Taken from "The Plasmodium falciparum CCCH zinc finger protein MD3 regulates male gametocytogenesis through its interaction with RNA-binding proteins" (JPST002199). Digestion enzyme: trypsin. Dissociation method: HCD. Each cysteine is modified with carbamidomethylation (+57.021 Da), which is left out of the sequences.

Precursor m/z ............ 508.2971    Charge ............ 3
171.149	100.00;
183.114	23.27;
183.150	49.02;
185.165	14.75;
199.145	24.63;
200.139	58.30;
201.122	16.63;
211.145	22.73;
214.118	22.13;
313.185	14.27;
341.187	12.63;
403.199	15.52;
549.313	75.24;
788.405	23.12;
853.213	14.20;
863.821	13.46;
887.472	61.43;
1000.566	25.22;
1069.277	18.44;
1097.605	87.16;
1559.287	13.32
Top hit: VVNLPIVERPVCK (about even); VVNLPLVERPVCK (about even)
Measured neutral mass: 1521.869 Da
Fragment assignments under the best match:
171.149	a(2)
1097.605	y(9)
549.313	y(9)^2
887.472	y(7)
183.150	int. LP-CO
1000.566	y(8)
199.145	b(2)
788.405	y(6)
211.145	int. LP
214.118	int. VN
313.185	b(3)